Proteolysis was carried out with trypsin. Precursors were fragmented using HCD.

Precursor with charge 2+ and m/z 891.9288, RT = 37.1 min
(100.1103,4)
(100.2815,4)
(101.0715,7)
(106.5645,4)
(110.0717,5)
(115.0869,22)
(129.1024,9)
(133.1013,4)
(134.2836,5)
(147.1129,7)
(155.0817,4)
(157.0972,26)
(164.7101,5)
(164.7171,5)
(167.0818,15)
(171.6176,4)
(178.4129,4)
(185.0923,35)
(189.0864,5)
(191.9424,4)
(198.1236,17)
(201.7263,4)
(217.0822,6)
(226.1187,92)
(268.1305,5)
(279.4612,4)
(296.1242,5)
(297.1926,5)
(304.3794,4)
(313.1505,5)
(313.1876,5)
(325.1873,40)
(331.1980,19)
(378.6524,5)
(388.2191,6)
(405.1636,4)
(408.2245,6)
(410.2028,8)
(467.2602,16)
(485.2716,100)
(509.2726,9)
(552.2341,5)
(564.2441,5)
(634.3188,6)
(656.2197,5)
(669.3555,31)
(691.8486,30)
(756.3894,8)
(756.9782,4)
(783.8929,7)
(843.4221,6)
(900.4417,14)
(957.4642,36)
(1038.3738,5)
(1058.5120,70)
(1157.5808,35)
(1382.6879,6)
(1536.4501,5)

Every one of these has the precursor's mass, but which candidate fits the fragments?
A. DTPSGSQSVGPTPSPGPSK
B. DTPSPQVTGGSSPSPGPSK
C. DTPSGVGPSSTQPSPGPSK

(B)
b and y ions matched to peaks: 9 for A, 15 for B and 9 for C.

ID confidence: 0.99
Fragment assignments: y1+ at 147.11 | y3+ at 331.20 | y4+ at 388.22 | y5+ at 485.27 | y7+ at 669.36 | y8+ at 756.39 | y9+ at 843.42 | y10+ at 900.44 | y11+ at 957.46 | y12+ at 1058.51 | y13+ at 1157.58 | y15+ at 1382.69 | y15++ at 691.85 | y17++ at 783.89 | b2+ at 217.08 | y1-H2O+ at 129.10 | y3-H2O+ at 313.19 | y5-H2O+ at 467.26 | y14-H2O++ at 634.32 | b3-H2O+ at 296.12 | a2+ at 189.09 | internal PG at 155.08 | internal PS-CO at 157.10 | internal PS-H2O at 167.08 | internal PS at 185.09 | internal PQ-CO at 198.12 | internal PQ at 226.12 | internal SPQ at 313.15 | internal PQV at 325.19 | internal PSPQ at 410.20 | internal PSPQV at 509.27 | imm Q at 101.07